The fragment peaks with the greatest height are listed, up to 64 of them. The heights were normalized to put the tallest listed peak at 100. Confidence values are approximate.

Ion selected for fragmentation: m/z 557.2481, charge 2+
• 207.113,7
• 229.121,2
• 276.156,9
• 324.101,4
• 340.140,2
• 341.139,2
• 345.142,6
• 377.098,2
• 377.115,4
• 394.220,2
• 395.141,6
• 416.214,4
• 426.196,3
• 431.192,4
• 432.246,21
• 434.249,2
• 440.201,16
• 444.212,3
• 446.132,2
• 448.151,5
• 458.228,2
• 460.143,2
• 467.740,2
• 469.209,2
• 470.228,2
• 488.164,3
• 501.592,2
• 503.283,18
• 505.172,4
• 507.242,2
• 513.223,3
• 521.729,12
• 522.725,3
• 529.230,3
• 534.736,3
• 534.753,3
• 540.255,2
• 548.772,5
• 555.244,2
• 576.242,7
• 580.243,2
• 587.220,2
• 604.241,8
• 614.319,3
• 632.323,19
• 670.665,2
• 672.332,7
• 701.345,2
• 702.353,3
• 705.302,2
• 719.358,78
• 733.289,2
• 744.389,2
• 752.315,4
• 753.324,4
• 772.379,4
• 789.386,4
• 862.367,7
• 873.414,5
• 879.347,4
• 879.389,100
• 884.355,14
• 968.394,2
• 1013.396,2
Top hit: AYC(cam)SEAGVEK (confident)
Modified residues: carbamidomethylation on C3
Molecular formula: C46H72N12O18S
Monoisotopic mass: 1112.4808 Da
Intensity explained: 68%
Cleavages seen: 7 of 9
Precursor neutral mass: 1112.482 Da
Residues the ladder does not order: G7-V8, E9-K10
Matched peaks: a2 (207.11) | y2 (276.16) | YC(cam) internal (324.10) | SEAG internal (345.14) | C(cam)SE internal (377.12) | b3 (395.14) | y8-H2O²⁺ (431.19) | y4 (432.25) | y8²⁺ (440.20) | C(cam)SEA internal (448.15) | y5 (503.28) | y9²⁺ (521.73) | y6-H2O (614.32) | y6 (632.32) | y7-H2O (701.35) | y7 (719.36) | y8-NH3 (862.37) | y8 (879.39)

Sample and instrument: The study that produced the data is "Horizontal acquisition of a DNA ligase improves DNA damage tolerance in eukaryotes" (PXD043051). The material is from Adineta vaga. Recorded for this sample: material: whole animal soluble protein extract. For digestion, trypsin was used. The instrument was timsTOF Pro.